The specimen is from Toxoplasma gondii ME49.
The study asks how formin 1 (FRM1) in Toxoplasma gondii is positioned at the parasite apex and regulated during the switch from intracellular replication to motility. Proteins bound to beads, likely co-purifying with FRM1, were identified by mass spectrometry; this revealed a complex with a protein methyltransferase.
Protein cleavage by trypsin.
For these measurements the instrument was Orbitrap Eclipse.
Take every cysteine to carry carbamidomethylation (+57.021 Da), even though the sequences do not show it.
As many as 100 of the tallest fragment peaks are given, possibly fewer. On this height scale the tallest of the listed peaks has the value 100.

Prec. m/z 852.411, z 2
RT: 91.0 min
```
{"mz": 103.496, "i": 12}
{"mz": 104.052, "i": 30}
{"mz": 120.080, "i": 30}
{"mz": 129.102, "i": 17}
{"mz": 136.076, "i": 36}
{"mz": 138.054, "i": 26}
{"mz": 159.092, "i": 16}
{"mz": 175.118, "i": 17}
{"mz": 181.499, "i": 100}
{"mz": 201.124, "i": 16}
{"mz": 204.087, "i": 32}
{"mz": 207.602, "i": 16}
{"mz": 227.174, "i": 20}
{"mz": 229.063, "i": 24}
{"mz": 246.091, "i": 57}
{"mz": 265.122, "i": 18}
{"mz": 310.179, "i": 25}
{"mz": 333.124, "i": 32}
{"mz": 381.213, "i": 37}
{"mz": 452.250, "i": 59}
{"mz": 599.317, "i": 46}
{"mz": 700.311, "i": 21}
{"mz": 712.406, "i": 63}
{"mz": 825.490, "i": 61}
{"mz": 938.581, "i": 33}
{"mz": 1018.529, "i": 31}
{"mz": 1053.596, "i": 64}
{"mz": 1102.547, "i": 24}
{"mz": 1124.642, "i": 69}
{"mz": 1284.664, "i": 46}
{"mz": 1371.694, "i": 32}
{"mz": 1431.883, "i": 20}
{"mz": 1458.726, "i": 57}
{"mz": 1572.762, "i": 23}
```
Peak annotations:
104.052	M immonium
120.080	F immonium
129.102	y1-18
136.076	Y immonium
227.174	internal-IL
229.063	b2-17
246.091	b2
310.179	y2
333.124	b3
381.213	y3
452.250	y4
599.317	y5
712.406	y6
825.490	y7
938.581	y8
1053.596	y9
1124.642	y10
1284.664	y11
1371.694	y12
1458.726	y13
1572.762	y14
ID: MNSSCADILLFAAYK [99%]
Modified residues: only the fixed ones; Formula: C75H118N18O23S2; Calculated monoisotopic mass: 1702.8059 Da; Share of listed intensity explained: 71%; Backbone bonds with an ion: 13 of 14; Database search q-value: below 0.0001; Precursor neutral mass: 1702.807 Da; Order not fixed by the main ion series: Y14-K15